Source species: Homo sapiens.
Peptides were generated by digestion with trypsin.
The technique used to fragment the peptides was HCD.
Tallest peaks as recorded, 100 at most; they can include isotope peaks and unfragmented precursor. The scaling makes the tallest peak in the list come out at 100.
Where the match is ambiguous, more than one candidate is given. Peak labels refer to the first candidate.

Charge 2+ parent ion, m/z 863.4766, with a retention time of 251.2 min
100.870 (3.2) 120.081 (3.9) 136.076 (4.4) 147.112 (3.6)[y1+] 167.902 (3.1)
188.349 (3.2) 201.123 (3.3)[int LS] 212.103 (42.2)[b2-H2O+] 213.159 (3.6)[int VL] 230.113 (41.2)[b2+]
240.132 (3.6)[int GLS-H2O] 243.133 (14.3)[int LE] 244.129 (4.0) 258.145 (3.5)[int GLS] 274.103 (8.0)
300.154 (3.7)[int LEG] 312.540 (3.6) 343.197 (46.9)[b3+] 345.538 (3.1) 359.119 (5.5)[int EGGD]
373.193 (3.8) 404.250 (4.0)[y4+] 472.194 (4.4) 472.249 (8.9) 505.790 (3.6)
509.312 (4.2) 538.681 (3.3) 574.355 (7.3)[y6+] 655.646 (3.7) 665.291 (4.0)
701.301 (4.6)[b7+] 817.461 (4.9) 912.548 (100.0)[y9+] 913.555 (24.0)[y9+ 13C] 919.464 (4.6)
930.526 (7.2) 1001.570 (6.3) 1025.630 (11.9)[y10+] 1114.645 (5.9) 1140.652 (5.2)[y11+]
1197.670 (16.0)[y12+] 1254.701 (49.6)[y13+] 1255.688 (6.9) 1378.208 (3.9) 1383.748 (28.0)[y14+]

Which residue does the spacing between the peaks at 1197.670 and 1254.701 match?
The residue matching the gap of 57.031 is glycine (G), residue mass 57.021.

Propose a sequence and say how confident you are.
[+43.0058]-SVLEGGDIPLQGLSGLK
Probability: 99%

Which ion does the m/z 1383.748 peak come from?
m/z 1383.748 represents y14+, namely the last 14 residues (EGGDIPLQGLSGLK), charge 1+.